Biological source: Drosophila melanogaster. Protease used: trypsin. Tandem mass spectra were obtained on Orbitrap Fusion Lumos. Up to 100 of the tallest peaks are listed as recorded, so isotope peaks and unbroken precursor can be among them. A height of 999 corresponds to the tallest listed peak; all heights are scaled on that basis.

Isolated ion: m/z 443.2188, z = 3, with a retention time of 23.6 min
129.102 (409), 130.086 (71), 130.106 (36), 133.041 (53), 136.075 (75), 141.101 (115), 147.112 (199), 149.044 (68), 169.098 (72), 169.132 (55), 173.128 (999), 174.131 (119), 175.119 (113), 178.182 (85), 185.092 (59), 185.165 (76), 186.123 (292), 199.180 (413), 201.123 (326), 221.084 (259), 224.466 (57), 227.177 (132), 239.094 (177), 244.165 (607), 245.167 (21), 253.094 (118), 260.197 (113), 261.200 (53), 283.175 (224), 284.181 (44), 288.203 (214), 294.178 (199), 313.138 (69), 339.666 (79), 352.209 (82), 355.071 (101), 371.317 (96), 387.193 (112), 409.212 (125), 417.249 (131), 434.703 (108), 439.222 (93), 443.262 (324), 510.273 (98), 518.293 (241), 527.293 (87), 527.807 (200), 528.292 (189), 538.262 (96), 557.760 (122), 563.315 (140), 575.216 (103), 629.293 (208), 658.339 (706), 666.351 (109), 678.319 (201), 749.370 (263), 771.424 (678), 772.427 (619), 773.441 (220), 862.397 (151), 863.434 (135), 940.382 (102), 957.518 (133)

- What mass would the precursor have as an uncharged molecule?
  It comes to 1326.635 Da, via (m/z − 1.00728) × 3.

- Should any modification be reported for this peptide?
  Yes. Reportable: carbamidomethylation on C7.

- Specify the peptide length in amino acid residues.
  11 residues long.

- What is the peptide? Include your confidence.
  NVDHLAC(cam)TEIR (prob. 99%)

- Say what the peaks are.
  186.123 = a2, 749.370 = y6, 518.293 = y4, 288.203 = y2, 678.319 = y5, 417.249 = y3, 557.760 = y9²⁺, 175.119 = y1, 339.666 = y5²⁺